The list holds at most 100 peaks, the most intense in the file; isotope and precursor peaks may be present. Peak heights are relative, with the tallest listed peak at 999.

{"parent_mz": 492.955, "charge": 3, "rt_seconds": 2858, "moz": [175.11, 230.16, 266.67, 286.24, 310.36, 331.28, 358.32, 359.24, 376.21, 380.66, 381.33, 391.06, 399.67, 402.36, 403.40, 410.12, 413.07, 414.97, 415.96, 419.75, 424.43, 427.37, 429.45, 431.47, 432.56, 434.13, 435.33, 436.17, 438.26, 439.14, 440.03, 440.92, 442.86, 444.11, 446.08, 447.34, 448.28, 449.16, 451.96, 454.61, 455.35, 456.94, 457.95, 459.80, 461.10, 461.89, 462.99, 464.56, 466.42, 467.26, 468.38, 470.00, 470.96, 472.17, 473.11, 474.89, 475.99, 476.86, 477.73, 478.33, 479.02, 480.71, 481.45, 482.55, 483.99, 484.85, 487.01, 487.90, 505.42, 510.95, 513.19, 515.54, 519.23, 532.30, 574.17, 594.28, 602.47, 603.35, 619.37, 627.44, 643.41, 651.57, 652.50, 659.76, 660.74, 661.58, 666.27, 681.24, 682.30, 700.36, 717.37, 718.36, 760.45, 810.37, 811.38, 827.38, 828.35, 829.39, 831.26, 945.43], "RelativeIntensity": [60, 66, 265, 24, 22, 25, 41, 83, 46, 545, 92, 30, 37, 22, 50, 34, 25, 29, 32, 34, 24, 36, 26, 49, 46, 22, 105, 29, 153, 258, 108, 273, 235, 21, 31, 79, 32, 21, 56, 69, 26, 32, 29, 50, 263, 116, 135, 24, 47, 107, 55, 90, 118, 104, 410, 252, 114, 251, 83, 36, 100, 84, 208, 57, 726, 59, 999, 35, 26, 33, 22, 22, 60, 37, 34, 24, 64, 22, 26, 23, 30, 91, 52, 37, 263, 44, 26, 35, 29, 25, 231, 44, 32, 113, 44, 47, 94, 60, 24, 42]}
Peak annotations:
175.11 → y(1) +R
532.30 → y(2) +K[TMT6plex]
266.67 → y(2)++
760.45 → y(4) +VE
380.66 → y(4)++
438.26 → y(5)++ +D
602.47 → b(3) +[TMT6plex]-SRE
717.37 → b(4) +D
359.24 → b(4)++
945.43 → b(6) +VE
473.11 → b(6)++ or b(2)
487.01 → precursor-H2O+++
603.35 → b(3) 13C
718.36 → b(4) 13C
Proposed peptides:
1. [TMT6plex]-SREDVEK[TMT6plex]R (99%)
Molecular formula: C56[13C]8H111N17[15N]2O20
Calculated monoisotopic mass: 1475.8462 Da
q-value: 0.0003
Protein: Rho GTPase activating protein 25 (Arhgap25, A0A8I6A5M6)
Protein positions: 619-626
Measured neutral mass: 1475.843 Da
Stretches of unproven order: S1-E3, V5-E6

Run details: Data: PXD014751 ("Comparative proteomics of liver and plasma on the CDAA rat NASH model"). Organism(s): Rattus norvegicus. Rats were fed a choline-deficient L-amino acid-defined (CDAA) diet with cholesterol to induce NASH or a choline-supplemented (CSAA) control diet, and liver and plasma were profiled by TMT proteomics at 12 weeks to find fibrosis-predictive plasma biomarkers. Healthy and diseased animals were distributed equally across TMT plexes, and the results were integrated with liver RNA-Seq and histology. Conditions of this sample: strain: Han Wistar (RjHan:WI); time: 12 weeks on diet; diet: CDAA and CSAA animals mixed in one TMT plex. The sample was digested using trypsin. MS2 spectra: CID, acquired on Orbitrap Fusion Lumos. MS2 resolution: low (0.5 m/z tolerance).